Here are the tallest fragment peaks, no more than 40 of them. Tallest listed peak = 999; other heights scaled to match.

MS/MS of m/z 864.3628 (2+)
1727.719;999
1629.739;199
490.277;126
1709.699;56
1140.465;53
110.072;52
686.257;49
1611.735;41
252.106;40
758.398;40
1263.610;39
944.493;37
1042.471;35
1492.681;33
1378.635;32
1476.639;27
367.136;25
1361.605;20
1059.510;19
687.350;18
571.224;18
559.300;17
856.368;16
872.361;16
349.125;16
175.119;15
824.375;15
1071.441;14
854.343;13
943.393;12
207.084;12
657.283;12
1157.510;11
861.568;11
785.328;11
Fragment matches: precursor at 1727.72; y4 at 490.28; b11-H3PO4 at 1140.47; imm H at 110.07; b6 at 686.26; b2 at 252.11; y7-H3PO4 at 758.40; y12-H3PO4 at 1263.61; y9-H3PO4 at 944.49; y9 at 1042.47; y14-H3PO4 at 1492.68; y13-H3PO4 at 1378.64; y13 at 1476.64; b3 at 367.14; y12 at 1361.61; y10-H3PO4 at 1059.51; y6-H3PO4 at 687.35; b5 at 571.22; y5-H3PO4 at 559.30; y7 at 856.37; b8 at 872.36; b3-H2O at 349.13; y1 at 175.12; b10 at 1071.44; b8-H2O at 854.34; b9 at 943.39; y5 at 657.28; y10 at 1157.51; y6 at 785.33
Peptide: HNDGFDSVAQS[Phospho]PAFR, near certain
Modified residues: phosphorylation on S11; Elemental formula: C71H103N22O27P; Calculated mass: 1726.7101 Da; Explained intensity: 84%; Backbone bonds with an ion: 9 of 14; Observed mass: 1726.711 Da; Stretches of unproven order: H1-N2, G4-F5, S7-V8, P12-F14

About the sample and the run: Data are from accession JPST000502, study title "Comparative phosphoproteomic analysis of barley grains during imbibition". The study asks how after-ripening, which reduces grain dormancy, changes phosphosignaling in barley embryos during water imbibition. Freshly harvested and after-ripened half-grains were imbibed for 0, 1, 3 and 10 h, and the phosphoproteomes of the dissected embryos were compared. The digestion used trypsin. Data acquired on TripleTOF 5600.